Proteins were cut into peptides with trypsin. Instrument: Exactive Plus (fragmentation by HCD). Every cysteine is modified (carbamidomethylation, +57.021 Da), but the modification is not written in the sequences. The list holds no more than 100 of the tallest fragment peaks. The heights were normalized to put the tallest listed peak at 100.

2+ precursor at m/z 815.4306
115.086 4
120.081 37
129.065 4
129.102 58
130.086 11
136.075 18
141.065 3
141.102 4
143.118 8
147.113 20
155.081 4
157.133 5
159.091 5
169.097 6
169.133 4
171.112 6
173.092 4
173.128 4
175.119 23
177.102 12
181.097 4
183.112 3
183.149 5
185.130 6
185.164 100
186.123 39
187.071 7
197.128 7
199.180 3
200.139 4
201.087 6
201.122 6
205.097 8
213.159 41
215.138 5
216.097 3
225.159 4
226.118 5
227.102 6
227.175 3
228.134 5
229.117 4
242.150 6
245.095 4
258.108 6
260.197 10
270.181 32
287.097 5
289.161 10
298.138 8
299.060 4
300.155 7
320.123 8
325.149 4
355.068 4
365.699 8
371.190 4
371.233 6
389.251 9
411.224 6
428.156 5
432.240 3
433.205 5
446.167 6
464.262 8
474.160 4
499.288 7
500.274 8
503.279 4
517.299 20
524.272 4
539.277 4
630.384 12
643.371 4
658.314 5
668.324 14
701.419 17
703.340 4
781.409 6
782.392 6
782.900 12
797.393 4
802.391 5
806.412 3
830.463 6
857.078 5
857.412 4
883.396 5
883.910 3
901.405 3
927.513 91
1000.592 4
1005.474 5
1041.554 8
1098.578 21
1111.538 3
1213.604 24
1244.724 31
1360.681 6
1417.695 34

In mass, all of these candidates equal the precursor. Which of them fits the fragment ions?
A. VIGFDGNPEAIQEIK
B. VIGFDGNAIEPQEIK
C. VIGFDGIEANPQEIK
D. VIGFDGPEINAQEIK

A = VIGFDGNPEAIQEIK. Compare the matched b and y ions: 16 for A, 13 for B, 10 for C and 10 for D.

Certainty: confident, 99%
Fragment ions: 120.081 F immonium | 129.102 y1-H2O | 130.086 y1-NH3 | 143.118 internal-IG-CO | 147.113 y1 | 157.133 internal-AI-CO | 171.112 internal-IG | 173.092 internal-EA-CO | 177.102 internal-GF-CO | 185.130 internal-AI | 185.164 a2 | 201.087 internal-EA | 205.097 internal-GF | 213.159 b2 | 227.102 internal-PE | 242.150 internal-IQ | 258.108 internal-QE | 260.197 y2 | 270.181 b3 | 287.097 internal-DGN | 298.138 internal-PEA | 320.123 internal-GFD | 371.190 internal-IQE | 371.233 y3-H2O | 411.224 internal-PEAI | 433.205 internal-IGFD | 464.262 y8^2+ | 499.288 y4-H2O | 500.274 y4-NH3 | 517.299 y4 | 630.384 y5 | 668.324 internal-PEAIQE | 701.419 y6 | 703.340 b7 | 830.463 y7 | 927.513 y8 | 1041.554 y9 | 1098.578 y10 | 1213.604 y11 | 1360.681 y12 | 1417.695 y13